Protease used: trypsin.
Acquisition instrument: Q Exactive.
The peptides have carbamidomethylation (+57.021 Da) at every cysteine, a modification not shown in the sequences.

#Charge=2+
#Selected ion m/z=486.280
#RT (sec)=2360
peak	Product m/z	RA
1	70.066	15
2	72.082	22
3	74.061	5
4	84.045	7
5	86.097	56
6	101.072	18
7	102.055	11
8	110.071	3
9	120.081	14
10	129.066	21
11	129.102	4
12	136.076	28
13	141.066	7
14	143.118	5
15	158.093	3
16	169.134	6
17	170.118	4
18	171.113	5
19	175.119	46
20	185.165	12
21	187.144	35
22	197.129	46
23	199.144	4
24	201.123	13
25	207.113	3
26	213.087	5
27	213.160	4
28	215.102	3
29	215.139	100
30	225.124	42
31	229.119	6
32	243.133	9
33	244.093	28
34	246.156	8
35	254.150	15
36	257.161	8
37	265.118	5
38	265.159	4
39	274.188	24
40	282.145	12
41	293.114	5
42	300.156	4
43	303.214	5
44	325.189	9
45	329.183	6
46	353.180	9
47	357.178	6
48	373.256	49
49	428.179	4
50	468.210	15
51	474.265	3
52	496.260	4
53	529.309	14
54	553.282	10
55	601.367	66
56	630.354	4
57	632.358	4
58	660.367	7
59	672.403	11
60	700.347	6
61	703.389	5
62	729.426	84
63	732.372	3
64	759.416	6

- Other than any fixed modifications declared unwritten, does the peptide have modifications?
  Nope.

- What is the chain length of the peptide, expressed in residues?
  Peptide length = 9 residues.

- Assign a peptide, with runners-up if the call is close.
  ELGADIVVR 0.99

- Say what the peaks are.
    72.082 imm. V
  84.045 imm. E-H2O
  86.097 imm. L/I
  101.072 internal GA-CO
  102.055 a1
  129.066 internal GA
  143.118 internal LG-CO
  158.093 y1-NH3
  171.113 internal LG
  175.119 y1
  185.165 internal IV-CO
  199.144 internal VV
  201.123 internal DI-CO
  213.160 internal IV
  215.139 a2
  225.124 b2-H2O
  229.119 internal DI
  243.133 b2
  244.093 internal GAD
  257.161 y2-NH3
  274.188 y2
  282.145 b3-H2O
  300.156 b3
  353.180 b4-H2O
  357.178 internal LGAD
  373.256 y3
  468.210 b5-H2O
  601.367 y5
  672.403 y6
  729.426 y7

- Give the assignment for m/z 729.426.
  The peak at m/z 729.426 is assigned to y7, which represents the last 7 residues (GADIVVR), charge 1+.

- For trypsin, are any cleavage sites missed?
  No, none.

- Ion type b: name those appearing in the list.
  b2 and b3.